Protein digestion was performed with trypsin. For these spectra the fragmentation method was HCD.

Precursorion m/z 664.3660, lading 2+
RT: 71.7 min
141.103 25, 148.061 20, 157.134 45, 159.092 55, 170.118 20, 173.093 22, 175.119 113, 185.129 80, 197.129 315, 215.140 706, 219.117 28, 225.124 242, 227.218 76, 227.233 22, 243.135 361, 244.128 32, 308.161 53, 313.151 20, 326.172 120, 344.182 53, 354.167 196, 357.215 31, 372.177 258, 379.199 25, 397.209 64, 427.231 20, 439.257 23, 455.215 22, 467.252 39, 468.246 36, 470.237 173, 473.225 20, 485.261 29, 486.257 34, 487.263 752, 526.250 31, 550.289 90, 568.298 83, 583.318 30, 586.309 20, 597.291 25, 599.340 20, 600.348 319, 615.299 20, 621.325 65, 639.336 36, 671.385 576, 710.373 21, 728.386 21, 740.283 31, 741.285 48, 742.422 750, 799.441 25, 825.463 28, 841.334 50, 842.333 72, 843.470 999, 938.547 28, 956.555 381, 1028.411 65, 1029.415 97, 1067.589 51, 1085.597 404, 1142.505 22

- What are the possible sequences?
  EIELTAALPSQR
Confidence: secure

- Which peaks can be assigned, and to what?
  y8 (843.470) | y4 (487.263) | y7 (742.422) | a2 (215.140) | y6 (671.385) | y10 (1085.597) | y9 (956.555) | b2 (243.135) | y5 (600.348) | b3 (372.177) | b2-18 (225.124) | b3-18 (354.167) | y4-17 (470.237) | y1 (175.119) | b5-18 (568.298) | AL internal (185.129) | a3 (344.182) | y10-18 (1067.589) | AL-28 internal (157.134) | b4-18 (467.252) | b6-18 (639.336) | TAA internal (244.128) | LTAA internal (357.215) | y5-17 (583.318) | b4 (485.261) | y8-18 (825.463) | y9-18 (938.547) | TA internal (173.093) | b7-18 (710.373) | b7 (728.386) | b5 (586.309) | PSQ internal (313.151)

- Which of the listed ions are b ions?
  b2, b3, b4, b5 and b7.

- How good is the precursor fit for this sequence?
  Since the calculated m/z is 664.3644, the error works out to +2.3 ppm.